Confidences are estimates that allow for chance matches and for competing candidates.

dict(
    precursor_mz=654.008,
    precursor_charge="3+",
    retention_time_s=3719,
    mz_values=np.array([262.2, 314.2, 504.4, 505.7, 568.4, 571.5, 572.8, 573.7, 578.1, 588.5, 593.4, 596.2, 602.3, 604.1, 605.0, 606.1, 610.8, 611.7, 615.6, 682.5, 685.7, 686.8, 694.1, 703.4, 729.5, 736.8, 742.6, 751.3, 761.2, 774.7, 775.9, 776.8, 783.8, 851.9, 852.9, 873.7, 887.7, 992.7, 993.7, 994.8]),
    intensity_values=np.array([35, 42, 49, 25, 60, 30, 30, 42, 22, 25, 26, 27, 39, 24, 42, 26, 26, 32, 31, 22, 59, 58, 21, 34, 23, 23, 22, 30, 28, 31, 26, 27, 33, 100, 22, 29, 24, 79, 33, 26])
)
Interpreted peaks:
262.2 y2 +SR
504.4 y4 +LE
703.4 y6 +AK
774.7 y7 +A
887.7 y8 +L
751.3 y13 2+
851.9 y15 2+ +SN
568.4 y15 3+
596.2 b16 3+
776.8 b14-H2O 2+ or b14-NH3 2+
Assignment: EESNEQVRTLAAKLESR
P(correct): 99%
Mods: none
Chemical formula: C80H138N26O31
Theoretical neutral mass: 1959.0021 Da
Explained intensity: 30%
Bonds covered: 8 of 16
From protein: NAD(P)H-dependent oxidoreductase subunit E (JK351_03005, A0A8T5CJ66)
Protein's organism: Haloferax volcanii
Observed mass: 1959.002 Da
Residues the ladder does not order: S3-N4, E5-T9, A12-K13, L14-E15

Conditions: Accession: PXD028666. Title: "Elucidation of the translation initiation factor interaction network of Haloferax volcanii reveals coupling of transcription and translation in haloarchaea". The origin of the sample is Haloferax volcanii. Experimental condition: material: cytoplasmic extract, nickel affinity eluate; extract: His6-tag co-affinity isolation, tryptic digest. Digestion of the proteins employed trypsin. The fragmentation method was CID, and the measurements were made on LTQ Orbitrap Velos. Expect fragment mass errors of up to 0.5 m/z.